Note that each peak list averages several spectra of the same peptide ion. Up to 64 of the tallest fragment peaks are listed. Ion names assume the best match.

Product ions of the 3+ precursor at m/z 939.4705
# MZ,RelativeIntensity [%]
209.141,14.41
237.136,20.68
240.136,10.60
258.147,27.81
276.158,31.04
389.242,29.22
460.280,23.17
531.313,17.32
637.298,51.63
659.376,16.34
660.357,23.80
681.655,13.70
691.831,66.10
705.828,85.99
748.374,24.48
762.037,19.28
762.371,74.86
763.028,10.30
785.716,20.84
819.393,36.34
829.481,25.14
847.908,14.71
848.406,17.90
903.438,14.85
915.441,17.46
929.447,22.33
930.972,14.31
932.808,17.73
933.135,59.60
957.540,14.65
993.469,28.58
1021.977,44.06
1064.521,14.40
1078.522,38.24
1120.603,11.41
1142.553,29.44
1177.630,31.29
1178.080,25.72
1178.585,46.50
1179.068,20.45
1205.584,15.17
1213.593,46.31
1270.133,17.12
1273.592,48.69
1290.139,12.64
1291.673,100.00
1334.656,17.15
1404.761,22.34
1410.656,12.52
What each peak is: {"a2": 209.141, "b2": 237.136, "y2-H2O": 258.147, "y2": 276.158, "y3": 389.242, "y4": 460.280, "y5": 531.313, "y6": 659.376, "y8": 829.481, "y9": 957.540, "y10": 1120.603, "y11": 1177.630, "b21^2+": 1179.068, "b22-H2O^2+": 1205.584, "y12": 1291.673, "y13": 1404.761}
Putative peptide: HVIRYCDSVVCHINGYQGIQAALEK
Posterior probability: 99%
Other possibilities: n/a
Modified residues: none; Monoisotopic mass: 2815.3898 Da; Share of listed intensity explained: 30%; Bond coverage: 12 of 24; Stretches of unproven order: H1-V2, I3-H12, G18-I19, E24-K25

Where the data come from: Derived from Escherichia coli. The technique used to fragment the peptides was HCD.